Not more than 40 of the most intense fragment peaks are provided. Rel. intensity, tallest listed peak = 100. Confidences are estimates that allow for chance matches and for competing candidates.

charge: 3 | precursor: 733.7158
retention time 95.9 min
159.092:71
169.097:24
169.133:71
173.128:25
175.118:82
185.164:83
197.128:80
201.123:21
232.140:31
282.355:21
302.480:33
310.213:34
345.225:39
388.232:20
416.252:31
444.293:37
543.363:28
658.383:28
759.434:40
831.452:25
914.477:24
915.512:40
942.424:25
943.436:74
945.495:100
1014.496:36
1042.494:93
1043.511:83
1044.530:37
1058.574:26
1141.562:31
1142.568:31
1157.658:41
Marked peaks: 159.09 [imm. W], 175.12 [y1], 232.14 [y2], 345.23 [y3], 444.29 [y4], 543.36 [y5], 658.38 [y6], 759.43 [y7], 943.44 [b8], 945.50 [y9], 1014.50 [a9], 1042.49 [b9], 1058.57 [y10], 1141.56 [b10], 1142.57 [b10 isotope], 1157.66 [y11]
Top hit: AGEVQ(deam)RDWVVIDATDVVLGR
ID confidence: 60%
Close rivals: AGEVQR(cit)DWVVIDATDVVLGR - 35%
The site of the modification is ambiguous.
Protein match: 50S ribosomal protein L13 (rplM, A0ACD4B998)

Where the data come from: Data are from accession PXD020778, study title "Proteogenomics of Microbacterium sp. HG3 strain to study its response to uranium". Sample species: Microbacterium sp. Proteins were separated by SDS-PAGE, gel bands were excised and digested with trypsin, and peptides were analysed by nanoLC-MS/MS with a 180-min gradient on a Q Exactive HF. Sample conditions: strain: HG3. Enzyme: trypsin. Acquisition was done on Q Exactive HF.